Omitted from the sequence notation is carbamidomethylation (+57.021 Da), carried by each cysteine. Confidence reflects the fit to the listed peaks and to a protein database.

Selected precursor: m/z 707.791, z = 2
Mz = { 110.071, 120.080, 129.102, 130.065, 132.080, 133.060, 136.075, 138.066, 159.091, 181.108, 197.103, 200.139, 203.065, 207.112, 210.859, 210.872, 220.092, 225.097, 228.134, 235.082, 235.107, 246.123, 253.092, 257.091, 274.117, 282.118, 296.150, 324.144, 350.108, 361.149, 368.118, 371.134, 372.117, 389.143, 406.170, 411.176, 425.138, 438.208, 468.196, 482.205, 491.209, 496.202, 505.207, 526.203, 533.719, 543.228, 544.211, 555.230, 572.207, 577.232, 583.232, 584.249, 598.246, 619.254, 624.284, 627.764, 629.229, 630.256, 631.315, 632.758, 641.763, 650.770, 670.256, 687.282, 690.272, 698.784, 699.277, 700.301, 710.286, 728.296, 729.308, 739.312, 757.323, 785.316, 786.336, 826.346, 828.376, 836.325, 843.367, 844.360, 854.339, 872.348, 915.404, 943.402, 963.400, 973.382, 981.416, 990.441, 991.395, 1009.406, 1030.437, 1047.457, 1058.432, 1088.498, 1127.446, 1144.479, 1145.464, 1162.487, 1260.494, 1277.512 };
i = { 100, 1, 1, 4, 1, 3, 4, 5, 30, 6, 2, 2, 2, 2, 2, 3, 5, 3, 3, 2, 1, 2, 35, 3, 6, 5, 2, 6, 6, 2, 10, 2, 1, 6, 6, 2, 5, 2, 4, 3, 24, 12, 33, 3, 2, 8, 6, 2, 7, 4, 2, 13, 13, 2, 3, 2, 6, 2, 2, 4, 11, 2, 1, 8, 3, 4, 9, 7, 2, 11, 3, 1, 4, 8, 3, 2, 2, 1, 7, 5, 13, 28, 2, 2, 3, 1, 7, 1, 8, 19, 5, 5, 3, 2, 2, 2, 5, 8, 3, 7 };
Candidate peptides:
1. HDDGFGVGSHWSN 99%
Mods: none
Molecular formula: C61H79N19O21
Monoisotopic mass: 1413.5698 Da
Explained intensity: 80%
Cleavages seen: 12 of 12
Measured neutral mass: 1413.567 Da
Peptide ends: one end was not made by the enzyme
Order not fixed by the main ion series: none
Assigned peaks: 110.071 [Imm-H], 120.080 [Imm-F], 133.060 [y1+], 159.091 [Imm-W], 203.065 [y2-NH3+], 220.092 [y2+], 225.097 [a2+], 235.082 [b2-H2O+], 246.123 [internal WS-CO], 253.092 [b2+], 274.117 [internal WS], 282.118 [internal GSH], 296.150 [internal HW-CO], 324.144 [internal HW], 350.108 [b3-H2O+], 368.118 [b3+], 389.143 [y3-NH3+], 406.170 [y3+], 411.176 [internal SHW], 425.138 [b4+], 468.196 [internal GSHW], 496.202 [b10-H2O++], 505.207 [b10++], 526.203 [y4-NH3+], 543.228 [y4+], 544.211 [a5+], 572.207 [b5+], 598.246 [b11++], 629.229 [b6+], 630.256 [y5+], 632.758 [b12-H2O++], 641.763 [b12++], 670.256 [y6-NH3+], 687.282 [y6+], 698.784 [precursor-H2O++], 699.277 [precursor-NH3++], 700.301 [a7+], 710.286 [b7-H2O+], 728.296 [b7+], 757.323 [a8+], 785.316 [b8+], 826.346 [y8-NH3+], 843.367 [y8+], 844.360 [a9+], 854.339 [b9-H2O+], 872.348 [b9+], 981.416 [a10+], 990.441 [y9+], 991.395 [b10-H2O+], 1009.406 [b10+], 1030.437 [y10-NH3+], 1047.457 [y10+], 1144.479 [y11-H2O+], 1145.464 [y11-NH3+], 1162.487 [y11+], 1260.494 [y12-NH3+], 1277.512 [y12+]

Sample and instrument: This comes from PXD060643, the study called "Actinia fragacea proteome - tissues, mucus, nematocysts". This one is from Actinia fragacea. Digestion of the proteins employed trypsin. Run on Q Exactive HF.